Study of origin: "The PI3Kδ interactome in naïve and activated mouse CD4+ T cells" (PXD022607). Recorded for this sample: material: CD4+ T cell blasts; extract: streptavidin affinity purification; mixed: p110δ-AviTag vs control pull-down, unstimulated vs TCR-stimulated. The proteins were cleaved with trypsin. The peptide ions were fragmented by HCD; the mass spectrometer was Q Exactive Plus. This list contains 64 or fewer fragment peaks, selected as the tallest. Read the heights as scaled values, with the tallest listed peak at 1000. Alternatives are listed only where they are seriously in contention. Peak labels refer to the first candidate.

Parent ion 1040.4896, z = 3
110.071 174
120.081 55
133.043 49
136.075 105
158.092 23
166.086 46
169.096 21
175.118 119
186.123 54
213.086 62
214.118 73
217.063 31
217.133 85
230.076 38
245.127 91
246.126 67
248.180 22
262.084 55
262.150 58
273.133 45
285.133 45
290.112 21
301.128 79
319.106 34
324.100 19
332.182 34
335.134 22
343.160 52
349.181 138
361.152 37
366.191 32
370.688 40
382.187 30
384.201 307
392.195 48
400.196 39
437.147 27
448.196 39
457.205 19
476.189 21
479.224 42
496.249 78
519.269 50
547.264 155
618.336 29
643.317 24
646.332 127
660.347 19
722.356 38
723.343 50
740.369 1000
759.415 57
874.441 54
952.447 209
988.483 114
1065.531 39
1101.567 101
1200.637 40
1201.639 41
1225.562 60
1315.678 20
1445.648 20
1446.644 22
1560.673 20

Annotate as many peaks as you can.
y1 at 175.118, y2 at 262.150, y3 at 349.181, y4 at 496.249, y5 at 643.317, y6 at 740.369, y6(2+) at 370.688, y8 at 952.447, y9 at 1065.531, y10 at 1225.562, y12 at 1445.648, b3 at 384.201, b4 at 547.264, b5 at 646.332, b6 at 759.415, b7 at 874.441, b8 at 988.483, b9 at 1101.567, b10 at 1200.637, y1-17 at 158.092, y4-17 at 479.224, y6-18 at 722.356, b3-18 at 366.191, a4 at 519.269, a5 at 618.336, int VN-28 at 186.123, int PD at 213.086, int VN at 214.118, int PF-28 at 217.133, int DN at 230.076, int PF at 245.127, int M[Oxidation]N at 262.084, int HY-28 at 273.133, int FH at 285.133, int HY at 301.128, int M[Oxidation]NG at 319.106, int YC[Carbamidomethyl] at 324.100, int NGY at 335.134, int LDN at 343.160, int NVM[Oxidation] at 361.152, int PFF at 392.195, int HYV at 400.196, int FHY at 448.196, int PDPF at 457.205, Imm-H at 110.071, Imm-F at 120.081, Imm-C(cam) at 133.043, Imm-Y at 136.075, b10 13C at 1201.639, y12 13C at 1446.644

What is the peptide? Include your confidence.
{"VFHYVLDNLVNVM[Oxidation]NGYC[Carbamidomethyl]LPDPFFSSR": "secure, 99%"}